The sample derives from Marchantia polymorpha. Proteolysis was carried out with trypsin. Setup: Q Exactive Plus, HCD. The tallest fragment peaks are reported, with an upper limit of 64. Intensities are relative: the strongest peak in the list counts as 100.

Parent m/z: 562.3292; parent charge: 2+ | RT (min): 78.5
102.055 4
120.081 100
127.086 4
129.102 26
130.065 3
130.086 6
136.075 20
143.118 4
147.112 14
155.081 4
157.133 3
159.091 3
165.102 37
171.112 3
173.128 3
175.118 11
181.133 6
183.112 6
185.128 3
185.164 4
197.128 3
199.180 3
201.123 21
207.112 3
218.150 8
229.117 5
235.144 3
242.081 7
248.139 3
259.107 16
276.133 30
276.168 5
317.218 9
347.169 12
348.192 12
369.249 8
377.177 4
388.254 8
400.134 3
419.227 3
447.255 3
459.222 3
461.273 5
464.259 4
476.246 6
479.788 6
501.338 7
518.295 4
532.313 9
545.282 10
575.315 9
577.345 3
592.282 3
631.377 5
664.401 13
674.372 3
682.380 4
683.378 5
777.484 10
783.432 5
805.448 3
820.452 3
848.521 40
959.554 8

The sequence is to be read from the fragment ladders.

At charge 2+, a precursor m/z of 562.3292 gives a neutral mass of 1122.644 Da.

y series, read from the C-terminus, beginning at water plus a proton (19.018):
y1 147.112: +128.094 = K
y2 218.150: +71.038 = A
y3 317.218: +99.068 = V
y4 388.254: +71.036 = A
y5 501.338: +113.084 = L/I
y6 664.401: +163.063 = Y
y7 777.484: +113.083 = L/I
y8 848.521: +71.037 = A
Remainder from the last y ion to MH+: 275.13 = a gap that could be F + Q, or K + M(+15.99)

b ions, from the N-terminus, starting at a proton (1.007):
b2 276.133: +275.126 = a gap that could be F + Q, or K + M(+15.99)
b3 347.169: +71.036 = A

The steps fix [gap 275.126]ALYLAVAK, where a mass stands for residues that they leave open. L stands for leucine or isoleucine, which have the same mass.

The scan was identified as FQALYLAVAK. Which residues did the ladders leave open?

275.126 Da is FQ, whose residues add up to 275.127.
Peptide mass: 1122.644 Da (calculated).

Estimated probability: 99%
Peak assignments:
- 147.112: y1
- 218.150: y2
- 317.218: y3
- 388.254: y4
- 501.338: y5
- 664.401: y6
- 777.484: y7
- 848.521: y8
- 276.133: b2
- 347.169: b3
- 129.102: y1-18
- 130.086: y1-17
- 201.123: y2-17
- 259.107: b2-17
- 248.139: a2
- 143.118: internal-AV-28
- 157.133: internal-AL-28
- 171.112: internal-AV
- 185.128: internal-AL
- 348.192: internal-ALY
- 447.255: internal-YLAV
- 461.273: internal-ALYL
- 476.246: internal-QALY
- 120.081: F immonium
- 136.075: Y immonium